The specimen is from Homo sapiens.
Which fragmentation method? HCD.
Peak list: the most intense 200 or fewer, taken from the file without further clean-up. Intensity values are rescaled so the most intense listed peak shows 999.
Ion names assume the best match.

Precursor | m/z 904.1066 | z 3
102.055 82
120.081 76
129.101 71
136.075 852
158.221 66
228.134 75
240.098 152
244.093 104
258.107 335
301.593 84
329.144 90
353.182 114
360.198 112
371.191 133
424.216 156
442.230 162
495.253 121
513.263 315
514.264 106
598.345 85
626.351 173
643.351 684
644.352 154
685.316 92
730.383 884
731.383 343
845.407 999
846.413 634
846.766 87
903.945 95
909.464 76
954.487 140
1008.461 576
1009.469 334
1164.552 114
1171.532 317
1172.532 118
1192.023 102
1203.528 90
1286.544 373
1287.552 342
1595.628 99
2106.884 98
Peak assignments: 360.198 [y3], 643.351 [y6], 730.383 [y7], 845.407 [y8], 1008.461 [y9], 1171.532 [y10], 258.107 [b2], 371.191 [b3], 442.230 [b4], 513.263 [b5], 626.351 [b6], 954.487 [b9], 240.098 [b2-18], 353.182 [b3-18], 424.216 [b4-18], 495.253 [b5-18], 102.055 [a1], 228.134 [LN internal], 244.093 [NE internal], 329.144 [AQE internal], 136.075 [imm. Y], 514.264 [b5 isotope], 644.352 [y6 isotope], 731.383 [y7 isotope], 846.413 [y8 isotope], 1009.469 [y9 isotope], 1172.532 [y10 isotope]
Sequence: EQIAAIAQELNELDYYDSPSVNAR as its M+1 isotope
Certainty: 0.90
Alternatives: none close
Chemical formula: C117H181N31O43 | Theoretical neutral mass: 2708.2930 Da | Share of listed intensity explained: 81% | Cleavages seen: 12 of 23 | Source protein: Alpha-actinin-1 (ACTN1, P12814) | Position in protein: 452-475 | Taxon: Homo sapiens | Precursor neutral mass: 2709.298 Da (M+1 peak) | Stretches of unproven order: E1-Q2, A7-E9, L10-D14, P19-V21, N22-R24